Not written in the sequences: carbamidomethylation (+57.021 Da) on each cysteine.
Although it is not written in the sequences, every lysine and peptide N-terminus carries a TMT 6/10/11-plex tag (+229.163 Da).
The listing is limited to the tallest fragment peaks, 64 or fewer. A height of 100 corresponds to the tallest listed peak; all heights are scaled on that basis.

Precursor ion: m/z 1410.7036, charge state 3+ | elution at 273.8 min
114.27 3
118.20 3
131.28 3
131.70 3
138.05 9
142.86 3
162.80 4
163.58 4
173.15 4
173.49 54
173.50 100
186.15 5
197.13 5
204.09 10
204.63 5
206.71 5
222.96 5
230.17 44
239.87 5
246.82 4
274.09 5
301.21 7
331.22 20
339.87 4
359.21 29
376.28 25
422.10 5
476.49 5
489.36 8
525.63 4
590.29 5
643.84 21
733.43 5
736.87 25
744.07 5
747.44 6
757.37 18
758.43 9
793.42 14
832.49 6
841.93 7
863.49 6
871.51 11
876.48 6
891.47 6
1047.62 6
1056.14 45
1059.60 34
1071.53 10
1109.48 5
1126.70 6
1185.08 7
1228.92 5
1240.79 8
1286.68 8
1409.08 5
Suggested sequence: EPWDGKDGELPVEDDIDLSDVELDDLEKDEL (confidence 90%)
PTMs: only the fixed ones
Molecular formula: C176[13C]12H292N37[15N]3O69
Monoisotopic mass: 4229.0883 Da
Precursor error: +0.1 ppm
Intensity explained: 29%
Cleavages seen: 8 of 30
Residues the ladder does not order: P2-D4, G5-D7, G8-E9, P11-V12, E13-D17, L18-E27, K28-L31
Identified fragments: 230.17 tag ion, 331.22 a1, 359.21 b1, 643.84 b7++, 733.43 y4, 736.87 b9++, 757.37 b4, 793.42 b10++, 891.47 b12++, 1185.08 b17++, 1286.68 b7

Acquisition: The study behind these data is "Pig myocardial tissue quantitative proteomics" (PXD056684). The sample was taken from Sus scrofa domesticus. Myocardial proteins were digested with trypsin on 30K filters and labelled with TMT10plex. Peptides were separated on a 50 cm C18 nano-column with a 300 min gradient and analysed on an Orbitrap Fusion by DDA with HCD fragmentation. Conditions of this sample: strain: Large White; material: myocardial tissue. The digestion used trypsin. Run on Orbitrap Fusion, fragmented with HCD.